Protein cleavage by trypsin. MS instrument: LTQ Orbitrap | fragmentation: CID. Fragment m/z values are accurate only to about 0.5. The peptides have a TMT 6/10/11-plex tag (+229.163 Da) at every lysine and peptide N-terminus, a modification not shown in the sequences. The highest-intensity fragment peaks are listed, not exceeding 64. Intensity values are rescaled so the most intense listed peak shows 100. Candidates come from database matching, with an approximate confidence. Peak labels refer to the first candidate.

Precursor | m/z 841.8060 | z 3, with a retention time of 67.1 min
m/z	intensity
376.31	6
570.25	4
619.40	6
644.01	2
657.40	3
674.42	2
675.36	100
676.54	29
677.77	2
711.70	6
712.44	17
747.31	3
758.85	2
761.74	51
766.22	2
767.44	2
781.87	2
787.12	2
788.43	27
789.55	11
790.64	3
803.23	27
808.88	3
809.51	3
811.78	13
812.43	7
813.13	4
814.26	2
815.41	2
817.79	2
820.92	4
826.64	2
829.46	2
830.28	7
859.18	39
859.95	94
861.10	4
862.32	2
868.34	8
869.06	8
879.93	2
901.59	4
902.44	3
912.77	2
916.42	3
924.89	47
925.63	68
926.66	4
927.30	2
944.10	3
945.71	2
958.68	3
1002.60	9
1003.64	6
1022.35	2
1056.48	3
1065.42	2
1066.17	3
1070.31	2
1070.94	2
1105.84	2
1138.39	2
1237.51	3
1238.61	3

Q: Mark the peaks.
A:
m/z 675.36: y4
m/z 761.74: b13 2+
m/z 924.89: b16 2+
m/z 676.54: y4 isotope
m/z 803.23: b14-H2O 2+ or b14-NH3 2+
m/z 788.43: y5
m/z 811.78: b14 2+
m/z 789.55: y5 isotope
m/z 1002.60: y7
m/z 868.34: b15 2+
m/z 376.31: y1
m/z 619.40: b10 2+
m/z 1003.64: y7 isotope
m/z 570.25: b4
m/z 901.59: y6
m/z 657.40: y4-H2O
m/z 1237.51: b10
m/z 644.01: y10 2+

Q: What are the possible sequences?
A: {"GAPDPVQDEVQGVTLLPTTK": 0.99}

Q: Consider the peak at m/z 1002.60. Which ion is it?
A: That's y7 at m/z 1002.60, in other words the last 7 residues (TLLPTTK), charge 1+.

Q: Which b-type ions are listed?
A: b4, b10, b13, b14, b15 and b16.

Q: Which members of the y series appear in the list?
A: y1, y4, y5, y6, y7 and y10.

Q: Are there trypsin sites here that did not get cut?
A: It has none.